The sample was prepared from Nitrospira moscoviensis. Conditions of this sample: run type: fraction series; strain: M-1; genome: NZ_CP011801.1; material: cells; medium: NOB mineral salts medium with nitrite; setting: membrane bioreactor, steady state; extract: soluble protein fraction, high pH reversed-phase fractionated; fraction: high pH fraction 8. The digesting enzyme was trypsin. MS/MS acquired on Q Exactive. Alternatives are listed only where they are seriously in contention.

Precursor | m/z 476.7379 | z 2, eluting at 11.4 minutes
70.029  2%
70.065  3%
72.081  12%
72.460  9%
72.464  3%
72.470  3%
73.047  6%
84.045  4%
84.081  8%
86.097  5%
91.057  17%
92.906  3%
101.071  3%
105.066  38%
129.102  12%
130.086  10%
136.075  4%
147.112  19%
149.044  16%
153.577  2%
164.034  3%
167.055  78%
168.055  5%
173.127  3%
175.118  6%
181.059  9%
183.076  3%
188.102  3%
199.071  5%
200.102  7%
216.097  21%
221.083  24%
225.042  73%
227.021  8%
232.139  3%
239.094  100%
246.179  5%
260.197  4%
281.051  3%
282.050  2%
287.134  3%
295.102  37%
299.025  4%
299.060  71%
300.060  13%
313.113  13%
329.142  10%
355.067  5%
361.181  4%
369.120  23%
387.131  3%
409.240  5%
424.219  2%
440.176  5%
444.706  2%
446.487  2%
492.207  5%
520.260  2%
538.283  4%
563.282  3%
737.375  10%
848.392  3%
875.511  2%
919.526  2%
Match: SQAQEYVK - 0.90
Modified residues: none
Monoisotopic mass: 951.4662 Da
Precursor mass error: -5.2 ppm
Explained intensity: 17%
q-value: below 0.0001
Protein: Uncharacterized protein (NITMOv2_1854, A0A0K2GBM7)
Protein's organism: Nitrospira moscoviensis
Stretches of unproven order: S1-Q2
Peaks accounted for:
70.029  2% (unknown)
70.065  3% (unknown)
72.081  12% (imm(V))
72.460  9% (unknown)
72.464  3% (unknown)
72.470  3% (unknown)
73.047  6% (unknown)
84.045  4% (imm(E-H2O))
84.081  8% (imm(K-NH3))
86.097  5% (unknown)
91.057  17% (unknown)
92.906  3% (unknown)
101.071  3% (imm(Q))
105.066  38% (unknown)
129.102  12% (y1-H2O)
130.086  10% (y1-NH3)
136.075  4% (imm(Y))
147.112  19% (y1)
149.044  16% (unknown)
153.577  2% (unknown)
164.034  3% (unknown)
167.055  78% (unknown)
168.055  5% (unknown)
173.127  3% (unknown)
175.118  6% (unknown)
181.059  9% (unknown)
183.076  3% (unknown)
188.102  3% (a2)
199.071  5% (b2-NH3)
200.102  7% (unknown)
216.097  21% (b2)
221.083  24% (unknown)
225.042  73% (unknown)
227.021  8% (unknown)
232.139  3% (unknown)
239.094  100% (unknown)
246.179  5% (y2)
260.197  4% (unknown)
281.051  3% (unknown)
282.050  2% (unknown)
287.134  3% (b3)
295.102  37% (unknown)
299.025  4% (unknown)
299.060  71% (unknown)
300.060  13% (unknown)
313.113  13% (unknown)
329.142  10% (unknown)
355.067  5% (unknown)
361.181  4% (unknown)
369.120  23% (unknown)
387.131  3% (unknown)
409.240  5% (y3)
424.219  2% (y7-H2O++)
440.176  5% (unknown)
444.706  2% (unknown)
446.487  2% (unknown)
492.207  5% (unknown)
520.260  2% (unknown)
538.283  4% (y4)
563.282  3% (unknown)
737.375  10% (y6)
848.392  3% (unknown)
875.511  2% (unknown)
919.526  2% (unknown)